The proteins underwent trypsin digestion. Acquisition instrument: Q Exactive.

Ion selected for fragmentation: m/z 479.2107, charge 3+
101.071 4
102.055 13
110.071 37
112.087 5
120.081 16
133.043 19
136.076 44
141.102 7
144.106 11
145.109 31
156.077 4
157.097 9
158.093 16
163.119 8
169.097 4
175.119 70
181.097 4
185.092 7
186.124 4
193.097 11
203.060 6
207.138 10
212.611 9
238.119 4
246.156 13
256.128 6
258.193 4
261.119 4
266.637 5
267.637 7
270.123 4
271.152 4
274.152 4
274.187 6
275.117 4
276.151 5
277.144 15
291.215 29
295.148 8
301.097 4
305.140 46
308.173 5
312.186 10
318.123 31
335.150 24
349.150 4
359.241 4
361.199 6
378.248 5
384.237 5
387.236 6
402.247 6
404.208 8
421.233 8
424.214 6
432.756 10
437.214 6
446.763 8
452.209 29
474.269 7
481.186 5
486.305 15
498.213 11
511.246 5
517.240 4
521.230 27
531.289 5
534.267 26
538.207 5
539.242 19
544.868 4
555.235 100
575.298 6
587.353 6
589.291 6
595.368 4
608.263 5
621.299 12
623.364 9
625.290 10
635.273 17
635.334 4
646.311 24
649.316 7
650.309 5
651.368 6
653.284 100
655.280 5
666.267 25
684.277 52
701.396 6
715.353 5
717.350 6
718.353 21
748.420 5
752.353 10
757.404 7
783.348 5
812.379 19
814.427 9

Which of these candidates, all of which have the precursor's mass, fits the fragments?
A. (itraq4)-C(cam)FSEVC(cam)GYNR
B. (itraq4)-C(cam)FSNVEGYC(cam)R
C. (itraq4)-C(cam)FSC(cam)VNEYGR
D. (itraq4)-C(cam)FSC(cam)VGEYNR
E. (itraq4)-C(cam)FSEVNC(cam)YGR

It is B, (itraq4)-C(cam)FSNVEGYC(cam)R. Matched b and y ions per candidate: 4 for A, 11 for B, 4 for C, 4 for D and 5 for E.

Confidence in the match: firm, 99%
Peaks accounted for:
- Imm-E, 102.055
- Imm-R-NH3, 112.087
- Imm-F, 120.081
- Imm-C(cam), 133.043
- Imm-Y, 136.076
- whole tag, 145.109
- y1-NH3, 158.093
- y1, 175.119
- a1, 277.144
- b1, 305.140
- y2-NH3, 318.123
- y2, 335.150
- internal FSN, 349.150
- a2, 424.214
- b2, 452.209
- y3-NH3, 481.186
- y3, 498.213
- a3, 511.246
- b3-H2O, 521.230
- y4-NH3, 538.207
- b3, 539.242
- y4, 555.235
- a4, 625.290
- b4-H2O, 635.273
- b4, 653.284
- y5-H2O, 666.267
- y5, 684.277
- b5, 752.353
- y6, 783.348